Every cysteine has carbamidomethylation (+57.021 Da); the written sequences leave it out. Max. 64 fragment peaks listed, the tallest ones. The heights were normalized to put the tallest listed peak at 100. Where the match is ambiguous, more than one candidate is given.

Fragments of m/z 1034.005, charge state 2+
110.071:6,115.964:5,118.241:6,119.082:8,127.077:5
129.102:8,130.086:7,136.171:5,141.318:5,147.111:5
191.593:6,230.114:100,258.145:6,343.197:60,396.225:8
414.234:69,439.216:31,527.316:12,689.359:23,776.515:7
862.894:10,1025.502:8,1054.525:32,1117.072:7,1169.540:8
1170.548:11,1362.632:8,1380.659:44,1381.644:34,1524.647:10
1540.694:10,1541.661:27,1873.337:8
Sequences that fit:
* TQIAICPNN[Deamidated]HEVHIYEK (0.80)
* TQIAICPN[Deamidated]NHEVHIYEK (0.15)
Positional isomers that this scan does not fully resolve.
Measured neutral mass: 2065.995 Da
What each peak is (best match): 110.071 H immonium, 129.102 y1-H2O, 130.086 y1-NH3, 147.111 y1, 230.114 b2, 258.145 y2-H2O, 343.197 b3, 396.225 b4-H2O, 414.234 b4, 439.216 y3, 527.316 b5, 689.359 y5, 862.894 y14++, 1025.502 precursor-NH3++, 1054.525 y8, 1169.540 y9, 1170.548 y9 isotope, 1362.632 y11-H2O, 1380.659 y11, 1540.694 y12

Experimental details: The sample was taken from Homo sapiens. Sample details: material: formalin-fixed paraffin-embedded tumor tissue; clinical group: diffuse large B-cell lymphoma; mixed: patient tumor and super-SILAC cell line standard; extract: tryptic peptides, strong anion exchange fractionation. The sample was digested using trypsin. The spectra were recorded with HCD fragmentation.